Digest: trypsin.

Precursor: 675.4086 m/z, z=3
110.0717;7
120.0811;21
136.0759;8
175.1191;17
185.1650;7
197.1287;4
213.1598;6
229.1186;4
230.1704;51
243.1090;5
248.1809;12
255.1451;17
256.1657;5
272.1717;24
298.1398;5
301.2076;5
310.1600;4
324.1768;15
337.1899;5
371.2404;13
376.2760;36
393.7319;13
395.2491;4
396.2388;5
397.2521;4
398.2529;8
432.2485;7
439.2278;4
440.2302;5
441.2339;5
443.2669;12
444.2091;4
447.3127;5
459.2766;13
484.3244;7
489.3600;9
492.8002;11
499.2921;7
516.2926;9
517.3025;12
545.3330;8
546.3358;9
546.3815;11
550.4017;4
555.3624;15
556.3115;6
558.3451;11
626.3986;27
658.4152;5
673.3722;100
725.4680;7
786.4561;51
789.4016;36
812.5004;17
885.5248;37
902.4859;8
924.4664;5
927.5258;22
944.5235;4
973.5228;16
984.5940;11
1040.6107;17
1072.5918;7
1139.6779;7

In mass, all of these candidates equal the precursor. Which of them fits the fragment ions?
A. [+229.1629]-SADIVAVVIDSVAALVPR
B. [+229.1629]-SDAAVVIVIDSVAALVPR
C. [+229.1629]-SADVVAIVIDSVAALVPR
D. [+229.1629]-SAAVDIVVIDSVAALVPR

Select D ([+229.1629]-SAAVDIVVIDSVAALVPR). The counts of b and y ions that match are 14 for A, 14 for B, 13 for C and 17 for D.

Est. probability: 0.99
Assignments: 175.1191: y1+ | 272.1717: y2+ | 371.2404: y3+ | 484.3244: y4+ | 555.3624: y5+ | 626.3986: y6+ | 725.4680: y7+ | 812.5004: y8+ | 927.5258: y9+ | 1040.6107: y10+ | 1139.6779: y11+ | 459.2766: b3+ | 558.3451: b4+ | 673.3722: b5+ | 786.4561: b6+ | 885.5248: b7+ | 984.5940: b8+ | 255.1451: y2-NH3+ | 185.1650: int. IV-CO | 197.1287: int. VP | 213.1598: int. IV | 229.1186: int. DI | 256.1657: int. AAL | 230.1704: cleaved tag